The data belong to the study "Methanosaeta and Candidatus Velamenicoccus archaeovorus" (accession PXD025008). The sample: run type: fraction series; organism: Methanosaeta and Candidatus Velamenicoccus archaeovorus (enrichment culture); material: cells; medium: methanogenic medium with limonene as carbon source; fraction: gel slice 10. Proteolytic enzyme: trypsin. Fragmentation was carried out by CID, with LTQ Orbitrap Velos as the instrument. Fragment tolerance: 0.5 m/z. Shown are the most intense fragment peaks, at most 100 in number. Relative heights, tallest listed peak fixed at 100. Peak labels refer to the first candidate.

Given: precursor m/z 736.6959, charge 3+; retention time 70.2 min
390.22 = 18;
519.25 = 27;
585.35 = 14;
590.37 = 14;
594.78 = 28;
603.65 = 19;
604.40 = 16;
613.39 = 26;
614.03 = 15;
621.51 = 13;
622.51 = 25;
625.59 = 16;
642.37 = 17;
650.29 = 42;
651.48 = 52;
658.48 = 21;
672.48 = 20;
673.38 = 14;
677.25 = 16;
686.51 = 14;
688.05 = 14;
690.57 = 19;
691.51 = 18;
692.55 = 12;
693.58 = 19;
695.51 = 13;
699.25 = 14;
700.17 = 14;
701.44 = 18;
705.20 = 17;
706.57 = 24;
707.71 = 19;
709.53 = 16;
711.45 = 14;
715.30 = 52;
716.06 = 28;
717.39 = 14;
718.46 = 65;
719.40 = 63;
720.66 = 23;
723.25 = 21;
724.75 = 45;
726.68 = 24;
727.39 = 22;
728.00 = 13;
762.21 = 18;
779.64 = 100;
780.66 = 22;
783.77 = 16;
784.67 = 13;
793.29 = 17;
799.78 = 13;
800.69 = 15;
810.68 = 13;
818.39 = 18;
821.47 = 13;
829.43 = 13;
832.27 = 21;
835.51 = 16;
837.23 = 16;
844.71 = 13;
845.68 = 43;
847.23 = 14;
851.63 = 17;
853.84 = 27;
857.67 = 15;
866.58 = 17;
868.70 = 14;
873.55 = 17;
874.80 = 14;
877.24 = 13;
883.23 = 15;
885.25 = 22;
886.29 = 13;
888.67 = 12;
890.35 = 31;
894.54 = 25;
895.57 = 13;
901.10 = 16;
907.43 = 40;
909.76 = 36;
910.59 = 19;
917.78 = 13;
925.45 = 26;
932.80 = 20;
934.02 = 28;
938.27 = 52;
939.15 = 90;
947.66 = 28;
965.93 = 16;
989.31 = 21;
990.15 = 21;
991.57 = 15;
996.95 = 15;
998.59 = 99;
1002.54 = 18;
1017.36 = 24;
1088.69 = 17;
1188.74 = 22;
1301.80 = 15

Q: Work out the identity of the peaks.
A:
  390.22 y(3)
  519.25 y(4)
  650.29 y(5)
  907.43 y(7)
  934.02 y(14)^2
  998.59 y(15)^2
  873.55 b(7)
  1002.54 b(8)
  1188.74 b(9)
  1301.80 b(10)
  651.48 b(10)^2
  715.30 b(11)^2
  845.68 b(13)^2
  909.76 b(14)^2
  594.78 b(9)^2 or y(9)-18^2
  779.64 y(6) or b(12)^2

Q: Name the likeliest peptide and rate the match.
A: VLEIDRFEWLQEMESQR (0.99)

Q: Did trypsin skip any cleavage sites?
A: Cleavage was missed after R6, for a total of 1.